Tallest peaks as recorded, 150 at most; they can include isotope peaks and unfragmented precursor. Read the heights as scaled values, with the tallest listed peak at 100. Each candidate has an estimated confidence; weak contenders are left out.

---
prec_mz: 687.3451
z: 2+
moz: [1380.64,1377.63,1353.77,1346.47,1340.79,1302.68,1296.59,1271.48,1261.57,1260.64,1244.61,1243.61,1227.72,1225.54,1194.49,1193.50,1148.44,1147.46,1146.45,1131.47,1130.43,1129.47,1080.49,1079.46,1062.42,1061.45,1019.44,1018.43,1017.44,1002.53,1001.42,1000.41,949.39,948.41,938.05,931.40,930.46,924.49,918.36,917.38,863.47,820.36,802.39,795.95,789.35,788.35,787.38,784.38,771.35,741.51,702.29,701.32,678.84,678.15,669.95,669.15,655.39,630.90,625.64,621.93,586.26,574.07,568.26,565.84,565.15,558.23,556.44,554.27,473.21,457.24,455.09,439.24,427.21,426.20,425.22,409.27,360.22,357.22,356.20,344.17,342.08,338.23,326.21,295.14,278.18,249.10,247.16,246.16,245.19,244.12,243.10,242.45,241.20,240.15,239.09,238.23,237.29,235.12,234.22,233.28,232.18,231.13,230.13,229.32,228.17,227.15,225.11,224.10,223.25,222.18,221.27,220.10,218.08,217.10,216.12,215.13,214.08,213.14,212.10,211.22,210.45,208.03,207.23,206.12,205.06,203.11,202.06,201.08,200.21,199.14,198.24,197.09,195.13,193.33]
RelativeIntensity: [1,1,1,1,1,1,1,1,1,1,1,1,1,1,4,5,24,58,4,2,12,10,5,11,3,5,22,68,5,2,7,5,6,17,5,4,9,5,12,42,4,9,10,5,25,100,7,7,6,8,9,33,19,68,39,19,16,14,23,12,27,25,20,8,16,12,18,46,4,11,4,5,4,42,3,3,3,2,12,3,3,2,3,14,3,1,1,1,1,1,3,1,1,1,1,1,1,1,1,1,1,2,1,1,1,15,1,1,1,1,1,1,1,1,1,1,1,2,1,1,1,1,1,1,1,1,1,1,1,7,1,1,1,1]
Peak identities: 295.14 -> y2, 426.20 -> y3, 554.27 -> y4, 701.32 -> y5, 788.35 -> y6, 917.38 -> y7, 1018.43 -> y8, 1147.46 -> y9, 630.90 -> y10^2, 227.15 -> b2, 356.20 -> b3, 457.24 -> b4, 586.26 -> b5, 820.36 -> b7, 948.41 -> b8, 1079.46 -> b9, 1193.50 -> b10, 278.18 -> y2-NH3, 771.35 -> y6-NH3, 1000.41 -> y8-H2O, 1001.42 -> y8-NH3, 1129.47 -> y9-H2O, 1130.43 -> y9-NH3, 621.93 -> y10-H2O^2, 439.24 -> b4-H2O, 568.26 -> b5-H2O, 655.39 -> b6-H2O, 802.39 -> b7-H2O, 930.46 -> b8-H2O, 1061.45 -> b9-H2O, 199.14 -> a2, 678.15 -> parent-H2O^2, 357.22 -> b3 13C, 427.21 -> y3 13C, 702.29 -> y5 13C, 789.35 -> y6 13C, 918.36 -> y7 13C, 949.39 -> b8 13C, 1002.53 -> y8-NH3 13C, 1019.44 -> y8 13C, 1080.49 -> b9 13C, 1131.47 -> y9-NH3 13C, 1148.44 -> y9 13C, 1194.49 -> b10 13C
Best hit: LLETESFQMNR(+6.02)
Estimated confidence: 0.99
PTMs: a heavy SILAC label on R11
Molecular formula: C52[13C]6H94N16O20S
Theoretical neutral mass: 1372.6752 Da
Bond coverage: 10 of 10
Protein match: Acetyl-CoA carboxylase 1 (ACACA, Q13085)
Location: 597-607
Neutral mass: 1372.676 Da
Residues whose order the peaks leave open: none

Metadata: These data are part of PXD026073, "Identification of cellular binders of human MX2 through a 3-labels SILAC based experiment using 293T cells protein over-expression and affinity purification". Taxon: Homo sapiens. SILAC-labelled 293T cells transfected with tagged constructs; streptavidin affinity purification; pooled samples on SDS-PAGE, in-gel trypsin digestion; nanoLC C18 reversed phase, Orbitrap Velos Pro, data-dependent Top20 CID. Recorded for this sample: strain: 293T; material: cell lysate; extract: streptavidin affinity purification. Proteins were proteolysed with trypsin. MS instrument: LTQ Orbitrap Velos. Fragment m/z values are accurate only to about 0.5.